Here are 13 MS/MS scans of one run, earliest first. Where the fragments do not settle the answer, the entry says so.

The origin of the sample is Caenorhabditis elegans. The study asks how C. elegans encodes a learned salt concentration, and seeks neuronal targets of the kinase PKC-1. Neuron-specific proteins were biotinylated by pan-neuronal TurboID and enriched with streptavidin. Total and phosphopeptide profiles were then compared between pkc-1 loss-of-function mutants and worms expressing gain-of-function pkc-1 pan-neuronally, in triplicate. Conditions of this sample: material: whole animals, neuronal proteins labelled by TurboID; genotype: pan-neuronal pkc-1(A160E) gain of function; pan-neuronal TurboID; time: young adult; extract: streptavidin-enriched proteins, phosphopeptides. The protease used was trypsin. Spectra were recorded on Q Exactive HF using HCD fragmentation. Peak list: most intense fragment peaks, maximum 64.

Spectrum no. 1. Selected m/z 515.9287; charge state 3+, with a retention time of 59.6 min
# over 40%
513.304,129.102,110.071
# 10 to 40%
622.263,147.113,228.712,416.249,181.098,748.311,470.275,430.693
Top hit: KSS[+79.9663]APAPTAAAPPATK
Reliability: low, 55%
Alternative assignments: KS[+79.9663]SAPAPTAAAPPATK [very low, 30%]
The fragments leave the site open.
Neutral mass: 1544.764 Da
Ions assigned, assuming the first: 147.113 = y1; 416.249 = y4; 513.304 = y5; 622.263 = b6; 129.102 = y1-H2O

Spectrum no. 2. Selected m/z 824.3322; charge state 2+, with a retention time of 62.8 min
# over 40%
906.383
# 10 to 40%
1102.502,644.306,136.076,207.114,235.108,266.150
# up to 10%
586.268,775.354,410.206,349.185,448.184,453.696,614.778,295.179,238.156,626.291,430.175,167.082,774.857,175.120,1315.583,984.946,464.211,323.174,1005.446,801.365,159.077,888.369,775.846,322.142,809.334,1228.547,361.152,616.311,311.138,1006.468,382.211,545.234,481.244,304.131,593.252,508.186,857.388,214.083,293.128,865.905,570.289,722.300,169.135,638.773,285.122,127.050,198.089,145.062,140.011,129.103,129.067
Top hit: YASGS[+79.9663]PVPSEEDSSR
Reliability: high, 99%
Explained intensity: 73%; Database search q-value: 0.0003; Neutral mass: 1646.650 Da; Residues whose order the peaks leave open: Y1-A2, G4-S5
Ions assigned: 175.120 = y1; 349.185 = y3; 464.211 = y4; 593.252 = y5; 722.300 = y6; 809.334 = y7; 906.383 = y8; 453.696 = y8++; 1005.446 = y9; 1102.502 = y10; 235.108 = b2; 322.142 = b3; 888.369 = y8-H2O; 586.268 = y11-H3PO4++; 1228.547 = y12-H3PO4; 614.778 = y12-H3PO4++; 1315.583 = y13-H3PO4; 304.131 = b3-H2O; 361.152 = b4-H2O; 448.184 = b5-H3PO4; 545.234 = b6-H3PO4; 644.306 = b7-H3PO4; 207.114 = a2; 127.050 = internal SG-H2O; 145.062 = internal SG; 159.077 = internal AS; 136.076 = immonium Y

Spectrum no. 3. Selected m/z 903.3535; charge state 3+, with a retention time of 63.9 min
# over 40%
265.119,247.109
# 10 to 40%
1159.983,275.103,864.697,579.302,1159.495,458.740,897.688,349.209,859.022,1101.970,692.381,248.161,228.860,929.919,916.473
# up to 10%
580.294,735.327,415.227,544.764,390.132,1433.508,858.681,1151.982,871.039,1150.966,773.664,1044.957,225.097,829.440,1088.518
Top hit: EYDDNDDETRS[+79.9663]EAGDSHITETTK
Reliability: medium, 65%
Alternative assignments: EYDDNDDET[+79.9663]RSEAGDSHITETTK [very low, 35%]
The fragments leave the site open.
Neutral mass: 2707.039 Da
Ions assigned, assuming the first: 248.161 = y2; 349.209 = y3; 579.302 = y5; 692.381 = y6; 829.440 = y7; 415.227 = y7++; 916.473 = y8; 458.740 = y8++; 1088.518 = y10; 544.764 = y10++; 1150.966 = y20++; 929.919 = y17-H3PO4++; 1101.970 = y20-H3PO4++; 1159.495 = y21-H3PO4++; 275.103 = b2-H2O; 390.132 = b3-H2O; 265.119 = a2; 897.688 = prec-NH3+++; 225.097 = internal SH

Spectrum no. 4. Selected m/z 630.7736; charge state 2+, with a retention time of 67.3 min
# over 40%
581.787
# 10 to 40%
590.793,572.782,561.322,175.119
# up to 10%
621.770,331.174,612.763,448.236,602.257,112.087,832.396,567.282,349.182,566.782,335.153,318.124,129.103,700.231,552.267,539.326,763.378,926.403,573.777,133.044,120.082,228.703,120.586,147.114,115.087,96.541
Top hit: SSRS[+79.9663]SDLLC[+57.0215]R
Reliability: fairly high, 90%
Explained intensity: 67%; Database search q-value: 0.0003; Neutral mass: 1259.533 Da; Residues whose order the peaks leave open: S1-R3, S5-D6
Ions assigned: 175.119 = y1; 335.153 = y2; 448.236 = y3; 561.322 = y4; 763.378 = y6; 331.174 = b3; 700.231 = b6; 926.403 = b8; 318.124 = y2-NH3; 832.396 = y7-H3PO4; 602.257 = b6-H3PO4; 581.787 = prec-H3PO4++; 621.770 = prec-H2O++; 112.087 = immonium R-NH3; 133.044 = immonium C(cam)

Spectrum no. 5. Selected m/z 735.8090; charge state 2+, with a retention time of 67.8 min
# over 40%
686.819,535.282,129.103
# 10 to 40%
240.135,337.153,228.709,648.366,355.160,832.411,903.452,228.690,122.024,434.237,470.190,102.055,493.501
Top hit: [-17.0265]-QKDDAS[+79.9663]DITGTTR
Reliability: high, 99%
Explained intensity: 68%; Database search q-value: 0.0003; Neutral mass: 1469.603 Da; Residues whose order the peaks leave open: Q1-K2, A5-D7, G10-R13
Ions assigned: 434.237 = y4; 535.282 = y5; 648.366 = y6; 240.135 = b2; 355.160 = b3; 470.190 = b4; 832.411 = y8-H3PO4; 903.452 = y9-H3PO4; 337.153 = b3-H2O; 686.819 = prec-H3PO4++

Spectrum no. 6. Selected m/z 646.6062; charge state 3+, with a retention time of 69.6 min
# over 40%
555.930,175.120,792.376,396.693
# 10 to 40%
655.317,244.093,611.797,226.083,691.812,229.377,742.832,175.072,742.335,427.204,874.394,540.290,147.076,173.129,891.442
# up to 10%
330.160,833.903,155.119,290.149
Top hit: SSS[+79.9663]LTC[+57.0215]TETVHDIHDR
Reliability: fairly high, 85%
Alternative assignments: SS[+79.9663]SLTC[+57.0215]TETVHDIHDR [very low, 5%]
The fragments leave the site open.
Explained intensity: 65%; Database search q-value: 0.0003; Neutral mass: 1936.797 Da; Residues whose order the peaks leave open: S3-L4, T7-T9
Ions assigned, assuming the first: 175.120 = y1; 290.149 = y2; 427.204 = y3; 540.290 = y4; 655.317 = y5; 792.376 = y6; 396.693 = y6++; 891.442 = y7; 611.797 = y10++; 691.812 = y11++; 742.335 = y12++; 175.072 = b2; 244.093 = b3-H3PO4; 147.076 = a2; 742.832 = y12++ iso1

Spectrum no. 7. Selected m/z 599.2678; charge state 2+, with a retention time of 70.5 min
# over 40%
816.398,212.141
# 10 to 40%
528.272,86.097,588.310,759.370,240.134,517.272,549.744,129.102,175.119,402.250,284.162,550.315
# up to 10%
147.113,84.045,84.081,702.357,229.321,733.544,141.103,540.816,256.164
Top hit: TS[+79.9663]LGGNADNLR
Reliability: low, 50%
Alternative assignments: T[+79.9663]SLGGNADNLR [low, 50%]
The fragments leave the site open.
Neutral mass: 1196.521 Da
Ions assigned, assuming the first: 175.119 = y1; 402.250 = y3; 517.272 = y4; 588.310 = y5; 702.357 = y6; 759.370 = y7; 816.398 = y8; 284.162 = b3-H3PO4; 86.097 = immonium L/I

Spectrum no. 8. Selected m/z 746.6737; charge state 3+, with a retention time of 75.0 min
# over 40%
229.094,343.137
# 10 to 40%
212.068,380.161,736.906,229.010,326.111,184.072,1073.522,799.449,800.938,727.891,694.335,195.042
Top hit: NNNVQAIS[+79.9663]LHST[+79.9663]PDRNVAK
Reliability: very low, 25%
Alternative assignments: NNNVQAISLHS[+79.9663]T[+79.9663]PDRNVAK [very low, 20%]; NNNVQAIS[+79.9663]LHS[+79.9663]TPDRNVAK [very low, 10%]
The fragments leave the site open.
Neutral mass: 2236.999 Da
Ions assigned, assuming the first: 799.449 = y7; 229.094 = b2; 343.137 = b3; 212.068 = b2-NH3; 326.111 = b3-NH3

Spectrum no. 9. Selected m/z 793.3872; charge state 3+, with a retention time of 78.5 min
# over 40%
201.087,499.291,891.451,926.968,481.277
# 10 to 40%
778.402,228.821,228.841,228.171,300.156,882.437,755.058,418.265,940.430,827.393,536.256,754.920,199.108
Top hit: EAVKAPEPVEC[+57.0215]VGSRPSS[+79.9663]TGLK
Reliability: very low, 35%
Alternative assignments: EAVKAPEPVEC[+57.0215]VGS[+79.9663]RPSSTGLK [very low, 25%]; EAVKAPEPVEC[+57.0215]VGSRPS[+79.9663]STGLK [very low, 25%]
The fragments leave the site open.
Neutral mass: 2377.140 Da
Ions assigned, assuming the first: 418.265 = y4; 827.393 = y15++; 940.430 = y17++; 201.087 = b2; 300.156 = b3; 499.291 = b5; 778.402 = y15-H3PO4++; 891.451 = y17-H3PO4++; 926.968 = y18-H3PO4++; 481.277 = b5-H2O; 228.171 = internal VK

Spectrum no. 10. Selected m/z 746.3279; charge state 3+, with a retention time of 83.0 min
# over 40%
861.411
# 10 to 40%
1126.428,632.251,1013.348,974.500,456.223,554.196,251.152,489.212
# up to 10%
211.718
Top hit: SERT[+79.9663]PC[+57.0215]SDIHIPYNNPEK
Reliability: medium, 80%
Alternative assignments: S[+79.9663]ERTPC[+57.0215]SDIHIPYNNPEK [very low, 10%]
The fragments leave the site open.
Neutral mass: 2235.962 Da
Ions assigned, assuming the first: 861.411 = y7; 974.500 = y8; 554.196 = b4; 1013.348 = b8; 1126.428 = b9; 632.251 = b10++; 456.223 = b4-H3PO4; 251.152 = internal IH; 489.212 = internal PYNN

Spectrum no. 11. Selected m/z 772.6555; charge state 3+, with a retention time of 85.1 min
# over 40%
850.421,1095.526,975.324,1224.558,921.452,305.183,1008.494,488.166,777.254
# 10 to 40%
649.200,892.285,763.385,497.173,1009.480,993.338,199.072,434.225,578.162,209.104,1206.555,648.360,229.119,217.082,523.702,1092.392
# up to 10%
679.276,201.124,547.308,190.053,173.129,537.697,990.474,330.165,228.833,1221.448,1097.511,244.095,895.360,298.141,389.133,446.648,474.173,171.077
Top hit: AHS[+79.9663]SDAQDTVESSASDTLESAK
Reliability: medium, 65%
Alternative assignments: AHSS[+79.9663]DAQDTVESSASDTLESAK [very low, 30%]
The fragments leave the site open.
Neutral mass: 2314.945 Da
Ions assigned, assuming the first: 305.183 = y3; 434.225 = y4; 547.308 = y5; 648.360 = y6; 763.385 = y7; 850.421 = y8; 921.452 = y9; 1008.494 = y10; 1095.526 = y11; 1224.558 = y12; 209.104 = b2; 578.162 = b5; 649.200 = b6; 777.254 = b7; 389.133 = b7++; 892.285 = b8; 446.648 = b8++; 993.338 = b9; 497.173 = b9++; 1092.392 = b10; 1221.448 = b11; 201.124 = y2-NH3; 990.474 = y10-H2O; 1206.555 = y12-H2O; 679.276 = b7-H3PO4; 895.360 = b9-H3PO4; 975.324 = b9-H2O; 488.166 = b9-H2O++; 537.697 = b10-H2O++; 199.072 = internal DT-H2O; 217.082 = internal DT; 229.119 = internal VE; 244.095 = internal QD; 330.165 = internal TVE

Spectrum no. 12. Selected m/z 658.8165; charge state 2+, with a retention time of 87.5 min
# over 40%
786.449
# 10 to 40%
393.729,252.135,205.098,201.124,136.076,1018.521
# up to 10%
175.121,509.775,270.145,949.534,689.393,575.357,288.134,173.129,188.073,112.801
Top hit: VTS[+79.9663]YPNLSTVR
Reliability: fairly high, 95%
Explained intensity: 74%; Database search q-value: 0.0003; Neutral mass: 1315.618 Da; Residues whose order the peaks leave open: V1-T2, S3-Y4, L7-V10
Ions assigned: 175.121 = y1; 575.357 = y5; 689.393 = y6; 786.449 = y7; 393.729 = y7++; 201.124 = b2; 1018.521 = y9-H3PO4; 509.775 = y9-H3PO4++; 270.145 = b3-H3PO4; 173.129 = a2; 136.076 = immonium Y

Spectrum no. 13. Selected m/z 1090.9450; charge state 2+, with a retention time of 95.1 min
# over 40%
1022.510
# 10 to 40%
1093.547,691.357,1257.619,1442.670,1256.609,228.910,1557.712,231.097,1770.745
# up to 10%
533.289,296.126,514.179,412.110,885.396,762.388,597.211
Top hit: TET[+79.9663]PDDGEYAPYAGTGPGFR
Reliability: fairly high, 95%
Explained intensity: 80%; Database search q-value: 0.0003; Neutral mass: 2179.875 Da; Residues whose order the peaks leave open: T1-E2, P4-D5, G7-E8, P11-Y12, G14-T15, G16-R20
Ions assigned: 533.289 = y5; 691.357 = y7; 762.388 = y8; 1022.510 = y10; 1093.547 = y11; 1256.609 = y12; 1442.670 = y14; 1557.712 = y15; 885.396 = y17++; 231.097 = b2; 412.110 = b3; 514.179 = internal PDDGE